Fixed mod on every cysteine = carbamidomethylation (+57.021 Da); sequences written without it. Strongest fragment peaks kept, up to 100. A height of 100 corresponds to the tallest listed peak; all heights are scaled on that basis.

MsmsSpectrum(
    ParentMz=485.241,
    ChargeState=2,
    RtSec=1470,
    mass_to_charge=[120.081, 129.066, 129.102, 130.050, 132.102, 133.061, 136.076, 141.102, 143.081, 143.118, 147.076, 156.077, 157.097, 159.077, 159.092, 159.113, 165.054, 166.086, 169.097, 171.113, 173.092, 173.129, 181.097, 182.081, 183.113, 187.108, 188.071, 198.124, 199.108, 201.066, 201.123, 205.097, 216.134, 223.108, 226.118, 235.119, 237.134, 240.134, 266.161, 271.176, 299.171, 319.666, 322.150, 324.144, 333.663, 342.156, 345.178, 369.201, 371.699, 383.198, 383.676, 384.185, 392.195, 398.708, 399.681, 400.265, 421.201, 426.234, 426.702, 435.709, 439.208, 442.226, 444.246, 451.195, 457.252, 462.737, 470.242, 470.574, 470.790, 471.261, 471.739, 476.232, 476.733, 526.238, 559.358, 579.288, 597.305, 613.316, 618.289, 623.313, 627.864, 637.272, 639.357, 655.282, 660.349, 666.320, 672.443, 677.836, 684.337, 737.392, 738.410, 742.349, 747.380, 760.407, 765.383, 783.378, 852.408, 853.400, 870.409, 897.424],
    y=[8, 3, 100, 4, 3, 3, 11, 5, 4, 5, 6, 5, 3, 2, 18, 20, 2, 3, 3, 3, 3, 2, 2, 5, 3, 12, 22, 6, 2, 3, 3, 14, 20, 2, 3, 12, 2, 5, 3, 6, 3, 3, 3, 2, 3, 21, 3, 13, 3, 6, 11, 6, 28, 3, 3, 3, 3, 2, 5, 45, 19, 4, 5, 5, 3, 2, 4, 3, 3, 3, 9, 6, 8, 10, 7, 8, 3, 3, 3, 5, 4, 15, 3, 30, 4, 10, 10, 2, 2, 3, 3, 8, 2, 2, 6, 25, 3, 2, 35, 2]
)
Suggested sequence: VSKESPHW
Estimated confidence: almost certain, 99%
Molecular formula: C44H64N12O13 | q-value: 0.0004 | Measured neutral mass: 968.467 Da
Peak identities: 435.709 = y7^2, 870.409 = y7, 655.282 = y5, 392.195 = y6^2, 783.378 = y6, 342.156 = y2, 216.134 = internal-SK, 159.113 = a2, 439.208 = y3, 159.092 = imm W, 637.272 = y5-H2O, 205.097 = y1, 235.119 = internal-PH, 187.108 = b2, 383.676 = y6-NH3^2, 526.238 = y4, 476.733 = prec-NH3^2, 383.198 = b7^2, 765.383 = b7, 476.232 = prec-H2O^2, 198.124 = internal-SK-H2O, 451.195 = internal-ESPH, 444.246 = b4, 426.702 = y7-H2O^2, 442.226 = internal-KESP, 421.201 = y3-H2O, 737.392 = a7, 852.408 = y7-H2O, 169.097 = b2-H2O, 345.178 = internal-SKE, 322.150 = internal-SPH, 426.234 = b4-H2O, 324.144 = y2-H2O, 747.380 = b7-H2O

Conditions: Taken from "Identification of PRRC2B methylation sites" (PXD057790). Sample source (organism): Homo sapiens. Protease for the digest: chymotrypsin. The instrument in this experiment was Q Exactive; ions were fragmented by HCD.